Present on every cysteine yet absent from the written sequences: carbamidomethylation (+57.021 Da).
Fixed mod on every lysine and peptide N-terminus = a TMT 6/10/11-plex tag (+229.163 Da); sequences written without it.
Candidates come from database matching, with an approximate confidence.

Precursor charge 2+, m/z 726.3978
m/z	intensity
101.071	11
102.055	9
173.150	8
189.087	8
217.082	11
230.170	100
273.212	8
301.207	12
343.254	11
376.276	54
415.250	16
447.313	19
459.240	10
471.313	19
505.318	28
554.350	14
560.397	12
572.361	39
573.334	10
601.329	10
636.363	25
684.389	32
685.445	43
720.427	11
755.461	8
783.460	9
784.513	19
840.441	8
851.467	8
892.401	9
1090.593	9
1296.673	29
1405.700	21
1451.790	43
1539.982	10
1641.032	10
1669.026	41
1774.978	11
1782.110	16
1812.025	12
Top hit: ANWMCLAK, confident
Mass error: -1.4 ppm | Matched intensity: 40% | Source protein: Lysozyme C (LYZ, P61626) | Protein positions: 44-51 | Protein's organism: Homo sapiens | Peptide ends: one end was not made by the enzyme
Peak identities: 230.170 cleaved tag, 273.212 a(1), 301.207 b(1), 376.276 y(1), 415.250 b(2), 447.313 y(2), 560.397 y(3), 573.334 a(3), 601.329 b(3), 720.427 y(4), 851.467 y(5), 892.401 b(5), 1451.790 parent

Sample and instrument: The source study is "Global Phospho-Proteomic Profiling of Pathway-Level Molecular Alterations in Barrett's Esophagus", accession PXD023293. Derived from Homo sapiens. The sample: material: esophageal biopsy; multiplexed: Barrett's esophagus, paired adjacent normal and non-Barrett's control biopsies. Digestion protease: trypsin. Analysis was carried out on Q Exactive HF-X. Fragment m/z values are singly charged equivalents where a charge could be assigned, and as recorded otherwise.